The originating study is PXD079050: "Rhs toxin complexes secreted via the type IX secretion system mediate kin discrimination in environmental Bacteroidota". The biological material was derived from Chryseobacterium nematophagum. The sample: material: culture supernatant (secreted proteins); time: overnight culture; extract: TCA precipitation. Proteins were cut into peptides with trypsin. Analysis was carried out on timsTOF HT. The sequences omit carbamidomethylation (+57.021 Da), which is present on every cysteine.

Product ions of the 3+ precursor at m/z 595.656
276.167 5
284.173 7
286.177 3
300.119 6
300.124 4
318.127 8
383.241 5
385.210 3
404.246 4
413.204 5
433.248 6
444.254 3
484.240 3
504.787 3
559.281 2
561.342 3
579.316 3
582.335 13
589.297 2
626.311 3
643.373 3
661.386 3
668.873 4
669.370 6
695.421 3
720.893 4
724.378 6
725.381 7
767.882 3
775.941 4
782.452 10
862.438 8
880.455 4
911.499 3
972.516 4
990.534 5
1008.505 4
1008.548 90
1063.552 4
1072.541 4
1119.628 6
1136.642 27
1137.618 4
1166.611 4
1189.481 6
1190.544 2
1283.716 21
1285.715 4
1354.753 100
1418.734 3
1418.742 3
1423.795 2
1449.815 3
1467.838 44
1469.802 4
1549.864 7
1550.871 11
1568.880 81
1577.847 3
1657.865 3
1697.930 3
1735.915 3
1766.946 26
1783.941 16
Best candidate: SETIAFKPESLAQVHK, 99%
PTMs: none; Molecular formula: C80H129N21O25; Theoretical neutral mass: 1783.9468 Da; Intensity explained: 74%; Bonds covered: 13 of 15; Order taken from the database: A12-Q13, H15-K16
What each peak is:
284.17 y2 +HK
383.24 y3 +V
582.34 y5 +AQ
695.42 y6 +L
782.45 y7 +S
911.50 y8 +E
1008.55 y9 +P
1136.64 y10 +K
1283.72 y11 +F
1354.75 y12 +A
1467.84 y13 +I
1568.88 y14 +T
1697.93 y15 +E
318.13 b3 +SET
990.53 y9-H2O
1119.63 y10-NH3
668.87 y12-H2O²⁺
669.37 y12-NH3²⁺
1449.82 y13-H2O
1550.87 y14-H2O
775.94 y14-H2O²⁺
300.12 b3-H2O
413.20 b4-H2O
484.24 b5-H2O
1072.54 b10-H2O
286.18 internal-TIA
433.25 internal-TIAF